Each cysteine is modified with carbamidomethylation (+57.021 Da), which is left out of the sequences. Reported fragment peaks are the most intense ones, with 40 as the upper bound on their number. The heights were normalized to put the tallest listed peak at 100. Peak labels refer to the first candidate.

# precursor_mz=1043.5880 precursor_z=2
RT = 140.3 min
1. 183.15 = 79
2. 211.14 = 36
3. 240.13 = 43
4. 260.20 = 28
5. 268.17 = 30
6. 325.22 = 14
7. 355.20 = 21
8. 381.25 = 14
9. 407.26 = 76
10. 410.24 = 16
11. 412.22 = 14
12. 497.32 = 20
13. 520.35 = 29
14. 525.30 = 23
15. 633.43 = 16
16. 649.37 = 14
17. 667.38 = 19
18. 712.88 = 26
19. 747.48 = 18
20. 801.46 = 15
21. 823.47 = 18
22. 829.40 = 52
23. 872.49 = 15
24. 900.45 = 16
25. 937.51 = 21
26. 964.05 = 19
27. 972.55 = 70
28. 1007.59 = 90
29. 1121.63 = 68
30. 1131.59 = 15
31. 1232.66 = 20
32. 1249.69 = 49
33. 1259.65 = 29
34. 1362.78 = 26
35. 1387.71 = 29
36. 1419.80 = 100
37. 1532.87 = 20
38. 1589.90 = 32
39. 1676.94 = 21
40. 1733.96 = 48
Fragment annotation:
- 260.20: y2 +IK
- 407.26: y3 +F
- 520.35: y4 +I
- 633.43: y5 +L
- 747.48: y6 +N
- 1007.59: y8 +PY
- 1121.63: y9 +N
- 1249.69: y10 +Q
- 1362.78: y11 +L
- 1419.80: y12 +G
- 1532.87: y13 +L
- 1589.90: y14 +G
- 1676.94: y15 +S
- 1733.96: y16 +G
- 972.55: y18^2 +PI
- 240.13: b3 +AAP
- 410.24: b5 +IG
- 667.38: b8 +SGL
- 1232.66: y10-17
- 649.37: b8-18
- 183.15: internal-PI-28
- 211.14: internal-PI
- 268.17: internal-PIG
- 355.20: internal-PIGS
- 412.22: internal-PIGSG
- 525.30: internal-PIGSGL
Shortlist:
#1 AAPIGSGLGLQNPYNLIFIK (99%)
PTMs: none; Molecular formula: C98H156N24O26; Calculated monoisotopic mass: 2085.1623 Da; Precursor error: -0.4 ppm; Share of listed intensity explained: 77%; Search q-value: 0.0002; Measured neutral mass: 2085.161 Da; Stretches of unproven order: P13-Y14, I19-K20

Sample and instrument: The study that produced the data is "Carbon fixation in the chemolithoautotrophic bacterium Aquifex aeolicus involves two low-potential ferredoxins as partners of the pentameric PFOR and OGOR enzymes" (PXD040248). Derived from Aquifex aeolicus. Sample conditions: strain: VF5; material: cells; medium: SME mineral medium with thiosulfate under H2/CO2; time: late exponential phase; extract: total protein extract (5% SDS), S-Trap digestion. Proteolysis was carried out with trypsin. Mass spectrometer Q Exactive, fragmentation HCD.